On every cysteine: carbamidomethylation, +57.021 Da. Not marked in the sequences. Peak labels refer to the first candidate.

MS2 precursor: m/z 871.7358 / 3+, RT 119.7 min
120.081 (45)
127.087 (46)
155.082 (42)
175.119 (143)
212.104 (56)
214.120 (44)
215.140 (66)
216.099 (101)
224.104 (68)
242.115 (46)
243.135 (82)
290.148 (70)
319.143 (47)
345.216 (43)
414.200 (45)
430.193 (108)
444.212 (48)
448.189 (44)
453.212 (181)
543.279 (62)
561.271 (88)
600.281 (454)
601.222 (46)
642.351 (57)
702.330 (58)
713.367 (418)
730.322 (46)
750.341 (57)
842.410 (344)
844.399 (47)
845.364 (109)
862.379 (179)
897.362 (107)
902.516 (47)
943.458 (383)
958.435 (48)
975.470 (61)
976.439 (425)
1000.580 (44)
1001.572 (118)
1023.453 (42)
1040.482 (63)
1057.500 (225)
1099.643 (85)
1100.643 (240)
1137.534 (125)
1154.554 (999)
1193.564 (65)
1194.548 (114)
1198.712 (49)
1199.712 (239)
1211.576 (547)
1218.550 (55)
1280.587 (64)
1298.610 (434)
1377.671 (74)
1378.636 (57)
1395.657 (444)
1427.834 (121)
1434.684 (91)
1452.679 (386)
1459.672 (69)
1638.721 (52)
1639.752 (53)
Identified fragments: y1 +R (175.119); y2 +D (290.148); y3 +Y (453.212); y4 +F (600.281); y5 +I (713.367); y6 +E (842.410); y7 +T (943.458); y8 +N (1057.500); y9 +P (1154.554); y10 +G (1211.576); y11 +S (1298.610); y12 +P (1395.657); y13 +G (1452.679); b2 +IE (243.135); b4 +GN (414.200); b5 +F (561.271); b7 +WD (862.379); b8 +I (975.470); b11 +GEG (1218.550); y8-NH3 (1040.482); y9-NH3 (1137.534); y10-H2O (1193.564); y10-NH3 (1194.548); y11-H2O (1280.587); y12-NH3 (1378.636); y13-H2O (1434.684); b6-NH3 (730.322); b8-NH3 (958.435); a2 (215.140); internal GP-CO (127.087); internal GP (155.082); internal PN (212.104); internal GPS-H2O (224.104); internal GPS (242.115); internal GNF (319.143); internal EGNF (448.189); imm. F (120.081)
Rank 1: IEGNFWDIGEGPSGPNTEIFYDR, 99%
Mods: none
Monoisotopic mass: 2612.1819 Da
Protein's organism: Staphylococcus aureus
Observed mass: 2612.186 Da
Likely co-fragmented peptide: SGAVDIVVVDSVAALTPK, charge 2, m/z 870.99; its peaks: b3 (216.099); y3 (345.216); b5 (430.193); b6 (543.279); b7 (642.351); y10 (1000.580); y11 (1099.643); y12 (1198.712)

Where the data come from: The sample was prepared from Staphylococcus aureus. Enzyme used for proteolysis: trypsin. The instrument was Orbitrap Fusion Lumos.